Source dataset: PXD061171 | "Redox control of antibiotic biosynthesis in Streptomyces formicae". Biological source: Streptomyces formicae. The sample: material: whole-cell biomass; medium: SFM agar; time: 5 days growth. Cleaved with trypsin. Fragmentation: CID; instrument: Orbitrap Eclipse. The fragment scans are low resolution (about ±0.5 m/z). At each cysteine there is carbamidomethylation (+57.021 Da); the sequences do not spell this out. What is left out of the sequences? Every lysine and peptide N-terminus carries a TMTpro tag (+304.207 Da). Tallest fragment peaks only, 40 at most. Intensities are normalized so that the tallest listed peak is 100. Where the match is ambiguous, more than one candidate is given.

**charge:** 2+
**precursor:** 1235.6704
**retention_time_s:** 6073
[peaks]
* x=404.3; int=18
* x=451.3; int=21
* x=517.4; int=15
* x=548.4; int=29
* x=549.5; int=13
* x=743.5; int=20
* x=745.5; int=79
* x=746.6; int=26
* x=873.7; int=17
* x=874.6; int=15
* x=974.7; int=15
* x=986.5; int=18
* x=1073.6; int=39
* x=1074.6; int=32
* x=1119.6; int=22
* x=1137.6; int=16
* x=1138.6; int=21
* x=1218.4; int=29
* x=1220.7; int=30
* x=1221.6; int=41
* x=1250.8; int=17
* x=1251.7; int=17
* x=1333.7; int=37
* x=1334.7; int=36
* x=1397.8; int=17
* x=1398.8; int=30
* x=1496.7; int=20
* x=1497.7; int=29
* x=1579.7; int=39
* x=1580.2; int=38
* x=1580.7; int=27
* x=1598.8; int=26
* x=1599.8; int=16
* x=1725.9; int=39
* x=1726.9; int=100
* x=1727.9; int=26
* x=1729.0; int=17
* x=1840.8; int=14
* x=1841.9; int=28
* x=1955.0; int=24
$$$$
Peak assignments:
451.3 y1 +K
743.5 y3 +YE
986.5 y5 +NE
1073.6 y6 +S
1220.7 y7 +F
1333.7 y8 +L
1496.7 y9 +Y
1725.9 y12 +GAT
1840.8 y13 +D
404.3 b1 +V
517.4 b2 +L
745.5 b4 +LD
873.7 b6 +GA
974.7 b7 +T
1137.6 b8 +Y
1250.8 b9 +L
1397.8 b10 +F
1598.8 b12 +SN
1119.6 b8-18
746.6 b4 M+1
1074.6 y6 M+1
1334.7 y8 M+1
1599.8 b12 M+1
Best match: VLLDGATYLFSNEYEK
Est. probability: 0.99
Modifications: only the fixed ones
Elemental formula: C102[13C]14H178N20[15N]4O34
Theoretical neutral mass: 2469.3288 Da
Error: -1.0 ppm
Protein match: Putative Adenosine kinase (KY5_2143c, A0A291Q602)
Position in protein: 184-199
Protein's organism: Streptomyces formicae
Neutral mass: 2469.326 Da